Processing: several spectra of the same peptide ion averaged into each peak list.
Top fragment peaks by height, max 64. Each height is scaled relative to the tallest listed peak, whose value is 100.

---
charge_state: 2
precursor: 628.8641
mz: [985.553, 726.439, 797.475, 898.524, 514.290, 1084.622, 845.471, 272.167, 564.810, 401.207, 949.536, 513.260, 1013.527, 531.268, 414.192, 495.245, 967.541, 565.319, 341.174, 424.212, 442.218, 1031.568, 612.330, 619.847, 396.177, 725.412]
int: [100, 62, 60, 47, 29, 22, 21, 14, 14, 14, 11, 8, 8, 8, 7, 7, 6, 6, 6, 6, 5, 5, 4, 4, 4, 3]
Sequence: TAVSTAVLLEPR
Chance of being right: 99%
Formula: C55H97N15O18; Explained intensity: 79%; Cleavages seen: 7 of 11; Order not shown by the fragments: T1-A2, V3-S4, V7-L8, P11-R12
Matched peaks: 341.174 = b4-H2O | 401.207 = y3 | 442.218 = b5-H2O | 513.260 = b6-H2O | 514.290 = y4 | 531.268 = b6 | 612.330 = b7-H2O | 619.847 = precursor-H2O(2+) | 725.412 = b8-H2O | 726.439 = y6 | 797.475 = y7 | 898.524 = y8 | 967.541 = b10-H2O | 985.553 = b10 | 1084.622 = y10

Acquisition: The analysed material came from Zea mays. Which fragmentation method? CID.